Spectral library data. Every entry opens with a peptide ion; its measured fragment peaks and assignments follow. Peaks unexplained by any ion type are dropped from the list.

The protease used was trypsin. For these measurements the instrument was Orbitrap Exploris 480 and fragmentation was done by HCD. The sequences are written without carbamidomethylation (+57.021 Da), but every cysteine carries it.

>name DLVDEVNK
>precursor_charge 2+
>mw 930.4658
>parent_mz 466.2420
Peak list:
102.055/42 <immonium E>
129.102/174 <y_1-H2O>
130.086/45 <y_1-NH3>
147.113/114 <y_1>
201.123/999 <a_2>
215.103/28 <int VD>
217.082/14 <int DE-CO>
229.118/346 <b_2>
243.145/27 <y_2-H2O>
244.128/43 <y_2-NH3>
245.076/65 <int DE>
261.156/197 <y_2>
328.188/34 <b_3>
344.144/73 <int VDE>
360.223/53 <y_3>
415.216/19 <a_4>
443.213/22 <b_4>
489.267/73 <y_4>
587.270/15 <y_5-NH3>
604.294/397 <y_5>
703.361/540 <y_6>
Chance of being right: 0.99

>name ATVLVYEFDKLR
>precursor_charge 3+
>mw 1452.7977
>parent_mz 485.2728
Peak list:
102.055/141 <immonium E>
120.081/999 <immonium F>
136.076/373 <immonium Y>
145.097/202 <a_2>
155.082/76 <b_2-H2O>
158.091/41 <y_1-NH3>
173.092/190 <b_2>
175.119/419 <y_1>
244.165/42 <a_3>
254.149/169 <b_3-H2O>
288.205/65 <y_2>
404.226/47 <y_6²⁺>
416.298/57 <y_3>
531.323/41 <y_4>
535.288/151 <y_8²⁺>
591.820/98 <y_9²⁺>
678.391/160 <y_5>
807.435/181 <y_6>
970.501/330 <y_7>
1069.564/118 <y_8>
Chance of being right: 0.99

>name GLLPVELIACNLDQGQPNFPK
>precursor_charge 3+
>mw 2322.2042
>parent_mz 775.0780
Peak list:
101.071/97 <immonium Q>
120.081/142 <immonium F>
129.102/82 <y_1-H2O>
133.043/48 <immonium C(cam)>
143.118/251 <a_2>
147.113/98 <y_1>
157.133/37 <int IA-CO>
169.134/138 <int PV-CO>
171.113/314 <b_2>
185.129/80 <int IA>
197.128/132 <int PV>
200.140/36 <int NL-CO>
201.123/44 <int VE-CO>
211.144/47 <int LP>
212.103/133 <int PN>
226.155/64 <y_2-H2O>
228.134/65 <int NL>
229.118/44 <int VE>
232.075/59 <int AC>
244.094/47 <int DQ>
244.165/526 <y_2>
275.081/73 <int CN>
284.196/386 <b_3>
301.668/42 <y_5²⁺>
326.171/280 <int PVE>
346.118/48 <int ACN>
359.170/104 <int PNF>
381.252/47 <b_4>
391.234/119 <y_3>
439.255/338 <int LPVE>
459.202/40 <int IACN>
503.194/51 <int CNLD>
552.338/255 <int PVELI>
572.293/36 <y_10²⁺>
585.303/60 <y_5-NH3>
602.329/999 <y_5>
609.364/126 <b_6>
623.380/132 <int PVELIA>
713.370/64 <y_6-NH3>
722.448/148 <b_7>
730.389/59 <y_6>
787.412/402 <y_7>
835.532/75 <b_8>
898.443/168 <y_8-NH3>
906.559/51 <b_9>
915.467/228 <y_8>
1030.495/422 <y_9>
1125.575/47 <y_10-H2O>
1126.557/46 <y_10-NH3>
1143.578/101 <y_10>
1239.617/32 <y_11-H2O>
1257.610/107 <y_11>
1417.662/85 <y_12>
1488.699/126 <y_13>
1601.780/39 <y_14>
Chance of being right: 0.99

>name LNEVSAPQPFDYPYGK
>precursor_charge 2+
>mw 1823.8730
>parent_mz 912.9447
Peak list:
129.103/26 <y_1-H2O>
147.113/38 <y_1>
187.108/24 <y_2-NH3>
200.140/34 <a_2>
204.135/76 <y_2>
211.107/77 <b_2-NH3>
226.118/125 <int PQ>
228.134/369 <b_2>
244.093/207 <int NE>
325.151/37 <int NEV-H2O>
329.185/23 <a_3>
340.148/75 <b_3-NH3>
343.161/123 <int NEV>
357.177/579 <b_3>
367.197/38 <y_3>
428.248/49 <a_4>
439.219/59 <b_4-NH3>
456.245/114 <b_4>
464.250/369 <y_4>
523.219/44 <int PFDY>
525.268/27 <b_5-H2O>
526.253/25 <b_5-NH3>
543.276/43 <b_5>
596.302/69 <b_6-H2O>
606.286/23 <y_10²⁺>
614.316/93 <b_6>
627.313/222 <y_5>
742.338/89 <y_6>
904.438/23 <prec-NH3²⁺>
968.457/23 <y_8-H2O>
986.461/528 <y_8>
1193.572/23 <y_10-H2O>
1194.554/31 <y_10-NH3>
1211.572/999 <y_10>
1282.609/169 <y_11>
1369.644/394 <y_12>
1468.709/97 <y_13>
Chance of being right: 0.99